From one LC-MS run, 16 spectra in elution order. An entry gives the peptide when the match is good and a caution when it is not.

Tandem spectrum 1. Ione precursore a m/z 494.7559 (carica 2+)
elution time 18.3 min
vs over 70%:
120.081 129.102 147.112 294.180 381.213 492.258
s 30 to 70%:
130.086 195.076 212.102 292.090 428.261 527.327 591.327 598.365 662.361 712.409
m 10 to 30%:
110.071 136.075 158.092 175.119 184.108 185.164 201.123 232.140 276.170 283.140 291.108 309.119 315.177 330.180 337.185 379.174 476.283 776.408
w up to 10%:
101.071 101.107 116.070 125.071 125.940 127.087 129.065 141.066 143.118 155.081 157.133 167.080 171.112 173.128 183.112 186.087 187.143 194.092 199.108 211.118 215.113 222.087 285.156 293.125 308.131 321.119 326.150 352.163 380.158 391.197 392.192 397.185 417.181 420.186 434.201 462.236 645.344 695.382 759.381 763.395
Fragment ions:
158.092 y1-17
175.119 y1
184.108 a2
194.092 b2-18
195.076 b2-17
212.102 b2
215.113 y2-17
232.140 y2
283.140 internal PNA
285.156 internal NAV
308.131 b3-18
309.119 b3-17
315.177 y3-64
326.150 b3
379.174 y3
380.158 b4-17
397.185 b4
428.261 y4-64
492.258 y4
527.327 y5-64
591.327 y5
598.365 y6-64
645.344 y6-17
662.361 y6
712.409 y7-64
759.381 y7-17
776.408 y7
Putative peptide: NPNAVLM[+15.9949]GR via the M+1 peak
Reliability: very strong

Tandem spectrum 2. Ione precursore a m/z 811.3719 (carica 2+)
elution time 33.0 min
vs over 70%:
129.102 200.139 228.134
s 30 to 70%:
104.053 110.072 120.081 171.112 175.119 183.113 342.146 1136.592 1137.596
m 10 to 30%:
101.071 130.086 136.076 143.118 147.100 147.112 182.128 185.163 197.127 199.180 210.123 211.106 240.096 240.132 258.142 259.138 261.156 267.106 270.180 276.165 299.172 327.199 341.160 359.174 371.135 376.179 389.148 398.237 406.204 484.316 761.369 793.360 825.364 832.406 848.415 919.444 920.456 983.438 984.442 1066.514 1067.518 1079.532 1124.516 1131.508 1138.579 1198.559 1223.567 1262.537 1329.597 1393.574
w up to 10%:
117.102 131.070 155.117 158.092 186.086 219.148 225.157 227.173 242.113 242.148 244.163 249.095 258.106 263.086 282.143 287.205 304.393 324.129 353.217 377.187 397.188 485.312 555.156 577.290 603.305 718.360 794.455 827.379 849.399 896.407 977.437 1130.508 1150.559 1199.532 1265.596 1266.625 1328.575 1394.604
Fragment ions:
101.071 a1
104.053 M immonium
120.081 F immonium
158.092 y1-17
175.119 y1
200.139 a2
210.123 b2-18
211.106 b2-17
228.134 b2
259.138 y2-17
276.165 y2
341.160 b3-18
342.146 b3-17
359.174 b3
577.290 y5
825.364 y7
832.406 y8-64
896.407 b8
919.444 y9-64
983.438 y9
984.442 y9 13C
1066.514 y10-64
1067.518 y10-64 13C
1130.508 y10
1131.508 y10 13C
Putative peptide: QVMMFSATM[+15.9949]TAETR via the M+2 peak
Reliability: very strong

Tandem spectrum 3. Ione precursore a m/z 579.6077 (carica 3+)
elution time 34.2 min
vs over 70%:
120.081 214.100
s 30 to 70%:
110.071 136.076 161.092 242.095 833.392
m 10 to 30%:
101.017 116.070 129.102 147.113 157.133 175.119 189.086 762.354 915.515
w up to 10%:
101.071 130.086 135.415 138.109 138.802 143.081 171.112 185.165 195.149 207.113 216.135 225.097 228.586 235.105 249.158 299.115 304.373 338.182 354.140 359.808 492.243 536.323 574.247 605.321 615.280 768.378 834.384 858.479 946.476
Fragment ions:
110.071 H immonium
120.081 F immonium
136.076 Y immonium
161.092 a2
175.119 y1
189.086 b2
207.113 internal SF-28
225.097 internal SH
235.105 internal SF
338.182 internal SHL
354.140 internal ESH
762.354 y5
833.392 y6
946.476 y7
Putative peptide: TSFTESHLAFYYNR via the M+1 peak
Reliability: strong

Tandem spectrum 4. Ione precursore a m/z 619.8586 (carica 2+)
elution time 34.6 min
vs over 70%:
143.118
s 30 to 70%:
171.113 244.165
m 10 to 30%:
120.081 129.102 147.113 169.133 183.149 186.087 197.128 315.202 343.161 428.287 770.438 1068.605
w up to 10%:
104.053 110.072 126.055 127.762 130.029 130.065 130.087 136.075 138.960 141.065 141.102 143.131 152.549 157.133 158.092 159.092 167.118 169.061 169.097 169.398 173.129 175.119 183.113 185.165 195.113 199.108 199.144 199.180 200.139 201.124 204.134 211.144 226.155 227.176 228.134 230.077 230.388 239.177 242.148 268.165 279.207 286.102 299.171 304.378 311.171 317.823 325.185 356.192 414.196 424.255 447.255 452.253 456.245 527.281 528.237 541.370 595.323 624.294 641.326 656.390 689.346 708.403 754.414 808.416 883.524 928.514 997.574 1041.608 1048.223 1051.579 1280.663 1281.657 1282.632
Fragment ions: no assignments
Putative peptide: no reliable match

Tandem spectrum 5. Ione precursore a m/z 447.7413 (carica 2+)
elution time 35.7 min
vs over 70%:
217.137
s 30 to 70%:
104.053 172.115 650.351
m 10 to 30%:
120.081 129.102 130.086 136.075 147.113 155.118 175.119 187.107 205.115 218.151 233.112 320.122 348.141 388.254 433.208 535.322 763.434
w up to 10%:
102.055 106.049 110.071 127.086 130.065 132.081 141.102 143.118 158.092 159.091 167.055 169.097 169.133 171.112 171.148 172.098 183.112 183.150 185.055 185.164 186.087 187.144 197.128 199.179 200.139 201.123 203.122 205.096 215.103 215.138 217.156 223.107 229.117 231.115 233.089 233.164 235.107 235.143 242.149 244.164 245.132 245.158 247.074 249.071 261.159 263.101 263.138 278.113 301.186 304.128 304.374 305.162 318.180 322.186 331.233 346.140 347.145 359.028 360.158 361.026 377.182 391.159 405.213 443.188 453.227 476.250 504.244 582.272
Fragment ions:
104.053 M immonium
120.081 F immonium
129.102 y1-18
130.086 y1-17
143.118 internal GL-28
147.113 y1
171.112 internal GL
200.139 y2-18
201.123 y2-17
205.096 internal FG
217.137 a2
218.151 y2
229.117 internal ID
235.107 internal DF-28
242.149 internal GLA
245.132 b2
263.101 internal DF
318.180 internal FGL
320.122 internal DFG
331.233 y3
360.158 b3
388.254 y4
433.208 internal IDFG
535.322 y5
650.351 y6
763.434 y7
Putative peptide: MIDFGLAK
Reliability: very strong

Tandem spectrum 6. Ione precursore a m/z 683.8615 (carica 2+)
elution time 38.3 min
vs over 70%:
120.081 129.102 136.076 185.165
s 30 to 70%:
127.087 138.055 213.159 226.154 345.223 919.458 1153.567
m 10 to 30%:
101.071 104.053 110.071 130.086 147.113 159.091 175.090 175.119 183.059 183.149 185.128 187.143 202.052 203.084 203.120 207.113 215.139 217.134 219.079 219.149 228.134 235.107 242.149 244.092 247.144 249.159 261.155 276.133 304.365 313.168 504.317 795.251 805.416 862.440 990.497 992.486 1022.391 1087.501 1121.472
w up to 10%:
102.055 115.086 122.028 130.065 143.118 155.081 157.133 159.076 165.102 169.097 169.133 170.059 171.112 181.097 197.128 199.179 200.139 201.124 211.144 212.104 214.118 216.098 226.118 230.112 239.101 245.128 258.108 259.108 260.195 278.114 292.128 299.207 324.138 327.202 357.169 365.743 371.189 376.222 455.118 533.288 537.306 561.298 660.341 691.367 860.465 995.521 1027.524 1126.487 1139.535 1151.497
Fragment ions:
120.081 F immonium
136.076 Y immonium
175.119 y1
185.165 a2
212.104 internal GGP
213.159 b2
292.128 internal YAG
345.223 y3
376.222 b3
561.298 b6
805.416 b8
862.440 y8
919.458 y9
990.497 y10
1153.567 y11
Putative peptide: VIYAGGPFTDGLR via the M+1 peak
Reliability: very strong

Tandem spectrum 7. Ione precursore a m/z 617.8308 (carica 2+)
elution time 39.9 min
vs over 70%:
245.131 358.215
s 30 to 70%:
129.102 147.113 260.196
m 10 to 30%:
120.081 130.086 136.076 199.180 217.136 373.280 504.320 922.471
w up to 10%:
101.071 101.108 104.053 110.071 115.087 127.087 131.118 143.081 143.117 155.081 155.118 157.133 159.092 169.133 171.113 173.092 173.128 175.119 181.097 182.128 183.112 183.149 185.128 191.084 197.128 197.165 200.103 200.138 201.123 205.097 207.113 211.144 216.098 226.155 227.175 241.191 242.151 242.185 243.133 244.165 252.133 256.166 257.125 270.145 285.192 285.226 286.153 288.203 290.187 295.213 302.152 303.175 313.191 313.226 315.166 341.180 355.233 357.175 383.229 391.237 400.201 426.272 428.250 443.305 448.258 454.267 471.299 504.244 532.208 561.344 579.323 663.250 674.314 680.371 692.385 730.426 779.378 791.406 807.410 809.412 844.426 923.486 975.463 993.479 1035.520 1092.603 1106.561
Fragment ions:
101.108 a1
104.053 M immonium
129.102 y1-18
130.086 y1-17
147.113 y1
182.128 b2-18
183.112 b2-17
200.138 b2
242.185 y2-18
260.196 y2
285.226 a3
295.213 b3-18
302.152 internal MIG
313.226 b3
391.237 y3
428.250 b4
448.258 y4
561.344 y5
674.314 b6
692.385 y6
807.410 y7
844.426 b8
975.463 b9
1035.520 y9
1106.561 y10
Putative peptide: KAIDDMIGMLK
Reliability: moderate

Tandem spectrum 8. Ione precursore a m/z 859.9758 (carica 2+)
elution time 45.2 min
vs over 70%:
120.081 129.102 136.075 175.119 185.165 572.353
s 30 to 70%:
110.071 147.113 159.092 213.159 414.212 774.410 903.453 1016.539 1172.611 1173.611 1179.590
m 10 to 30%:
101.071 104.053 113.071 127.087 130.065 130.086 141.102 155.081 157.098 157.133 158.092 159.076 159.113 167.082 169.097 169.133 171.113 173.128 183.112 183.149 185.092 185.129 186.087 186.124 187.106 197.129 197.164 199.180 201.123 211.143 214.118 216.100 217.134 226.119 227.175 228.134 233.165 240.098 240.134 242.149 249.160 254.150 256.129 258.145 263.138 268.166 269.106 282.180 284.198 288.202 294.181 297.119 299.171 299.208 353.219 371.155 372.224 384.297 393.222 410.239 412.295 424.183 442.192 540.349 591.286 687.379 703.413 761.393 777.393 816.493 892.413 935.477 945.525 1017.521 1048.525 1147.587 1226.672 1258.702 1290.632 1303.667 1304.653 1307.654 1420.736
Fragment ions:
101.071 Q immonium
136.075 Y immonium
158.092 y1-17
169.097 b2-17
175.119 y1
186.124 b2
282.180 b3-17
284.198 internal GIL
288.202 y2
299.208 b3
384.297 a4
412.295 b4
540.349 b5
572.353 y5
687.379 y6
703.413 b6
774.410 y7
816.493 b7
903.453 y8
945.525 b8
1016.539 y9
1147.587 b10
1179.590 y10
1290.632 y11-17
1303.667 b12
1307.654 y11
1420.736 y12
Putative peptide: KGILQYLESN[+0.9840]GVQIR
Reliability: very strong

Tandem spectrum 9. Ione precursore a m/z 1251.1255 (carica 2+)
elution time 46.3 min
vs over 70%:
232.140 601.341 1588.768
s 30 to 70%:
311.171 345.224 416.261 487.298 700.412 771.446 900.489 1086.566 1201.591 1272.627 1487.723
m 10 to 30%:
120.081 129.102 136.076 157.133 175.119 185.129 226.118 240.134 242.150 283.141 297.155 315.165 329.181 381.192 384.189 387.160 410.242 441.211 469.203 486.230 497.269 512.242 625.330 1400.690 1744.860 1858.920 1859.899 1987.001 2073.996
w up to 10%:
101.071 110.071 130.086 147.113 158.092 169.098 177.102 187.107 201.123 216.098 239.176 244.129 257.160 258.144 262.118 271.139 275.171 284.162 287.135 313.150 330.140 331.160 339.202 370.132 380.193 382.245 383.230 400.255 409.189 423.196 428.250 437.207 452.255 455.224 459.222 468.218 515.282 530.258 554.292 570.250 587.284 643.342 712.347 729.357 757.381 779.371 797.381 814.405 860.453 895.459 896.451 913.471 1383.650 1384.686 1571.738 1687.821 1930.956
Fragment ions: no assignments
Putative peptide: unidentified

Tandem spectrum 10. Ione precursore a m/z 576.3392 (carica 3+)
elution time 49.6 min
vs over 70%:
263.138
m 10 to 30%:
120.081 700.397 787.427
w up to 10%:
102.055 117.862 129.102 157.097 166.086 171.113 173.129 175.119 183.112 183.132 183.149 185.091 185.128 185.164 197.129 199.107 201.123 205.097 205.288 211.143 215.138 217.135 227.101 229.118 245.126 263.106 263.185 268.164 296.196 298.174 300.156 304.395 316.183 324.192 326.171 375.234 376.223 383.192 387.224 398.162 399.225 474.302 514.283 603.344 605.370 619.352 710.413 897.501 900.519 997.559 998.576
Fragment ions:
102.055 E immonium
175.119 y1
201.123 a2
229.118 b2
245.126 y2-17
298.174 internal PLS
300.156 internal DIA
316.183 internal TLT
324.192 b3-18
326.171 internal PEV
375.234 y3
387.224 internal ATLT
399.225 internal TPLS
474.302 y4
514.283 b5
603.344 y5
700.397 y6
710.413 b7-18
787.427 y7
900.519 y8
997.559 y9
Putative peptide: LDIATLTPLSPEVISR via the M+2 peak
Reliability: strong

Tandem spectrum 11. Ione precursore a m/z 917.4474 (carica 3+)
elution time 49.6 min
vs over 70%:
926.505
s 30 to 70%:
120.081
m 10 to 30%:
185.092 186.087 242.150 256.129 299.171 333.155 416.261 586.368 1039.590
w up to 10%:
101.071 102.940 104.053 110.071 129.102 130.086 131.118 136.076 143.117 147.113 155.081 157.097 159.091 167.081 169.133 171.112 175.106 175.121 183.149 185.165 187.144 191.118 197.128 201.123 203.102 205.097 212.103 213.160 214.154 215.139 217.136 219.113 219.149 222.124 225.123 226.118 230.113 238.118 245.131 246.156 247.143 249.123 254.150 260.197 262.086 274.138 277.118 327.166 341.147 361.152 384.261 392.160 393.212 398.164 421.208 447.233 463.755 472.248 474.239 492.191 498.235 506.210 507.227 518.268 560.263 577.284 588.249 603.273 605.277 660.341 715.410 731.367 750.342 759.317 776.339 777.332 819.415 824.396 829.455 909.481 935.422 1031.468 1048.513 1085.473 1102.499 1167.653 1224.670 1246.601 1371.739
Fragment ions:
101.071 Q immonium
104.053 M immonium
120.081 F immonium
129.102 internal VG-28
143.117 internal GI-28
157.097 internal VG
167.081 internal PS-18
171.112 internal GI
175.121 y1
185.092 internal PS
186.087 internal GQ
191.118 internal AF-28
205.097 internal FG
212.103 internal NP
214.154 internal QI-28
217.136 a2
219.113 internal AF
230.113 internal SAA
238.118 internal PSA-18
242.150 internal QI
245.131 b2
246.156 y2
249.123 internal FE-28
256.129 internal PSA
262.086 internal M[+15.9949]N
277.118 internal FE
299.171 internal GQI
327.166 internal PSAA
333.155 internal FGQ
341.147 internal PNE
361.152 internal M[+15.9949]NV
416.261 y4
463.755 y9^2+
492.191 internal MM[+15.9949]NV
506.210 b4
577.284 a5
586.368 y6
588.249 b5-17
603.273 internal PSAAFE
605.277 b5
715.410 y7
759.317 b7-17
776.339 b7
829.455 y8
909.481 y9-17
926.505 y9
1031.468 b10
1039.590 y10
1085.473 b11-17
1102.499 b11
1167.653 y11
1224.670 y12
1371.739 y13
Putative peptide: IMM[+15.9949]NVGNPSAAFEFGQIPNEGIGLAR via the M+1 peak
Reliability: moderate
Other possibilities: IM[+15.9949]MNVGNPSAAFEFGQIPNEGIGLAR via the M+1 peak, very weak; IMM[+15.9949]NVGN[+0.9840]PSAAFEFGQIPNEGIGLAR, very weak

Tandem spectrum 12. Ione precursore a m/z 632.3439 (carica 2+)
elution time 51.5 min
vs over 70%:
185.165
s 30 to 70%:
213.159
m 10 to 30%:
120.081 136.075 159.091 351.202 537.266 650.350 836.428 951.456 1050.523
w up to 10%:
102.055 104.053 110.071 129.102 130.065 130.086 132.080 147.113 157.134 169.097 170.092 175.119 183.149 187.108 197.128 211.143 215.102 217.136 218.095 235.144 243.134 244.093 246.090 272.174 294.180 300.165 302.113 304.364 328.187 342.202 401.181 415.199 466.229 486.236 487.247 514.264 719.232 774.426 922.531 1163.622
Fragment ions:
120.081 F immonium
129.102 y1-18
130.086 y1-17
147.113 y1
159.091 W immonium
185.165 a2
187.108 internal VD-28
213.159 b2
215.102 internal VD
244.093 internal ADG
294.180 y2
302.113 internal DW
328.187 internal IVD
351.202 y3
401.181 internal VDW
415.199 internal DWL
466.229 y4
486.236 internal DWLA
514.264 internal IVDW
537.266 y5
650.350 y6
836.428 y7
951.456 y8
1050.523 y9
Putative peptide: VIVDWLADGFK via the M+1 peak
Reliability: very strong

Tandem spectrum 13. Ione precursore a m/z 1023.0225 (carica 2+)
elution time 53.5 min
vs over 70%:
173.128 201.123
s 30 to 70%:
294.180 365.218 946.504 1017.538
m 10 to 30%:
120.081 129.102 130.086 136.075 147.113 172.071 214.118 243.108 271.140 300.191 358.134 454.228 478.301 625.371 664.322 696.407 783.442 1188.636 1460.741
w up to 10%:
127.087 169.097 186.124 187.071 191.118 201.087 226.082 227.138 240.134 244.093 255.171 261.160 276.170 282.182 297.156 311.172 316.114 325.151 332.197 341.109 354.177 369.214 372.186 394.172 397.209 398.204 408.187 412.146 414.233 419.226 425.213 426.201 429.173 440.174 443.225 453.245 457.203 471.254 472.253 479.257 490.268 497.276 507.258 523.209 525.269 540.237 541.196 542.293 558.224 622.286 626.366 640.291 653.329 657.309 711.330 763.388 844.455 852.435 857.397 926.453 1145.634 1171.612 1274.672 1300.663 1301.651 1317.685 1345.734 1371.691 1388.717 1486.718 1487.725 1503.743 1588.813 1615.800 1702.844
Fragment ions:
120.081 F immonium
129.102 y1-18
130.086 y1-17
136.075 Y immonium
147.113 y1
172.071 internal NG
173.128 a2
186.124 internal VN-28
187.071 internal AD
201.087 internal AE
201.123 b2
214.118 internal VN
243.108 internal NGA
244.093 internal GAD
261.160 internal FL
271.140 internal VNG
276.170 y2-18
282.182 b3-18
294.180 y2
300.191 b3
316.114 internal DAE
332.197 internal AFL
354.177 internal AEK[+43.0058]-18
358.134 internal NGAD
365.218 y3
372.186 internal AEK[+43.0058]
397.209 b4-17
414.233 b4
419.226 internal SAFL
443.225 internal AEK[+43.0058]A
453.245 b5-18
454.228 b5-17
471.254 b5
478.301 y4
525.269 b6-17
542.293 b6
625.371 y5
640.291 b7-17
696.407 y6
711.330 b8-17
783.442 y7
857.397 b9
946.504 y8
1017.538 y9
1171.612 y10-17
1188.636 y10
1300.663 y11-17
1317.685 y11
1371.691 y12-17
1388.717 y12
1486.718 y13-17
1487.725 y13-17 13C
1503.743 y13
Putative peptide: SLVNGADAEK[+43.0058]AYSAFLAFK
Reliability: strong

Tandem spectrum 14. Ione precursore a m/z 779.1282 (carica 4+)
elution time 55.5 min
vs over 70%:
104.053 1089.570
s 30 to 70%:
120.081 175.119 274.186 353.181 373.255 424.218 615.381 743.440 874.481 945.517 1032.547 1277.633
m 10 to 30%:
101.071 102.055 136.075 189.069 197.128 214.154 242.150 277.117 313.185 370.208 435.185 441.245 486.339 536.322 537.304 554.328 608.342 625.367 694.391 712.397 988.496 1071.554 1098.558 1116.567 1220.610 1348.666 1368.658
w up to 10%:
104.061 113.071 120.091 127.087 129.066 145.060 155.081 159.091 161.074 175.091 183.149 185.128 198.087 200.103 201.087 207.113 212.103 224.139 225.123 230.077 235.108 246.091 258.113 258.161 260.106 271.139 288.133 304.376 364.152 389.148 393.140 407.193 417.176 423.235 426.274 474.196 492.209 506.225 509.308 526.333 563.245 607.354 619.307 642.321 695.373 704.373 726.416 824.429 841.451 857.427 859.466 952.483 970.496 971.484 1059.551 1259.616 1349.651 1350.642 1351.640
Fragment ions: no assignments
Putative peptide: unassigned

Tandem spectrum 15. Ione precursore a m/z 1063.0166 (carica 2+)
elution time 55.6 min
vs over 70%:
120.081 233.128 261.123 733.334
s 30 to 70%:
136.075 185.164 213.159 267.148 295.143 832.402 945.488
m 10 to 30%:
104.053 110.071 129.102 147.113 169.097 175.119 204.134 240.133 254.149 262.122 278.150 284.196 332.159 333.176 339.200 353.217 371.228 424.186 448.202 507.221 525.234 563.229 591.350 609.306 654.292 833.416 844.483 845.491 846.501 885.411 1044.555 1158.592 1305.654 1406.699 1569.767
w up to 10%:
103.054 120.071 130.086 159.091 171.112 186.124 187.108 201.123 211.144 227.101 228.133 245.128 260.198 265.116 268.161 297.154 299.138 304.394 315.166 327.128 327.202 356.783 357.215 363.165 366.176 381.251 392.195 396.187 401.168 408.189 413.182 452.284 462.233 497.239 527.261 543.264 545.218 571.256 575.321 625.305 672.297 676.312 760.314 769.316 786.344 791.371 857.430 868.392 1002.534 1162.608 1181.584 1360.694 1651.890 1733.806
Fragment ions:
120.081 F immonium
129.102 y1-18
130.086 y1-17
136.075 Y immonium
147.113 y1
171.112 internal GI
185.164 internal VL-28
186.124 y2-18
187.108 y2-17
204.134 y2
213.159 internal VL
233.128 internal PY-28
245.128 internal FP
261.123 internal PY
265.116 internal YT
267.148 a2
295.143 b2
315.166 y3-18
327.202 internal NVL
333.176 y3
363.165 internal TFN
392.195 b3
401.168 internal GIDD
408.189 internal FPY
424.186 internal PYY
448.202 y4
462.233 internal TFNV
525.234 internal PYYT
545.218 y5-18
563.229 y5
571.256 internal FPYY
672.297 internal PYYTF
676.312 y6
733.334 y7
786.344 internal PYYTFN
832.402 y8
945.488 y9
1044.555 y10
1158.592 y11
1305.654 y12
1406.699 y13
1569.767 y14
Putative peptide: FFPYYTFNVLVGIDDEGK via the M+1 peak
Reliability: very strong

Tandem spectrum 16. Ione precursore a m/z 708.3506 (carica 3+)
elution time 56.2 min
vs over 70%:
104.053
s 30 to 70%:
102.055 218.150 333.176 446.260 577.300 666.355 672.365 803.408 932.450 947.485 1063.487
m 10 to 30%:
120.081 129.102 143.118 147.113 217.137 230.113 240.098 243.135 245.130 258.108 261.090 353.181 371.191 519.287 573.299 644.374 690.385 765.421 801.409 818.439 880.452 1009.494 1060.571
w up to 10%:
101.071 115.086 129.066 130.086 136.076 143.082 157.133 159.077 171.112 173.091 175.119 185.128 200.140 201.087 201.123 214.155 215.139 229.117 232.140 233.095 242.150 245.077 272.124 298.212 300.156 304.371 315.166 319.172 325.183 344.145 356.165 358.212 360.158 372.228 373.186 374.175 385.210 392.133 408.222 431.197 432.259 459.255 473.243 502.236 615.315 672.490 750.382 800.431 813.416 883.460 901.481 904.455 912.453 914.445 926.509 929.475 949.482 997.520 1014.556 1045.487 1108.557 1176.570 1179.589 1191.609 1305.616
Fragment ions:
101.071 Q immonium
102.055 E immonium
104.053 M immonium
115.086 internal AA-28
129.102 y1-18
130.086 y1-17
143.082 internal AA
147.113 y1
159.077 internal SA
200.140 y2-18
201.123 y2-17
214.155 internal QI-28
215.139 internal IE-28
217.137 internal MI-28
218.150 y2
229.117 internal LD
230.113 internal SAA
233.095 internal ME-28
240.098 internal EQ-18
242.150 internal QI
243.135 internal IE
245.130 internal MI
258.108 internal EQ
261.090 internal ME
300.156 internal LDA
315.166 y3-18
333.176 y3
353.181 internal IEQ-18
356.165 internal EMI-18
360.158 internal VME
371.191 internal IEQ
374.175 internal EMI
392.133 internal MEM
431.197 internal MLDA
446.260 y4
459.255 b5
473.243 internal IMLD
502.236 internal MIEQ
573.299 b7
577.300 y5
644.374 a8
672.365 b8
690.385 y6
800.431 y7-18
801.409 y7-17
803.408 b9
818.439 y7
904.455 a10
914.445 b10-18
929.475 y8-18
932.450 b10
947.485 y8
1045.487 b11-18
1060.571 y9
1063.487 b11
1176.570 b12
1191.609 y10
1305.616 b13
Putative peptide: K[+14.0157]SAASGGVMEMIEQIMLDAK
Reliability: strong

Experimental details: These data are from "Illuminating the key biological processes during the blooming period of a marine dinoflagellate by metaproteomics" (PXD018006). Taxon: Prorocentrum donghaiense. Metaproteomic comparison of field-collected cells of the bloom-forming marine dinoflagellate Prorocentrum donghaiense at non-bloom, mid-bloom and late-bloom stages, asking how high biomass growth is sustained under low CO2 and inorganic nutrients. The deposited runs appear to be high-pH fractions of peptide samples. Conditions of this sample: material: cells (field phytoplankton); setting: coastal sea, dinoflagellate bloom area; extract: tryptic peptides, high-pH reversed-phase fraction. The digest was prepared with trypsin. Measured on Q Exactive HF (HCD).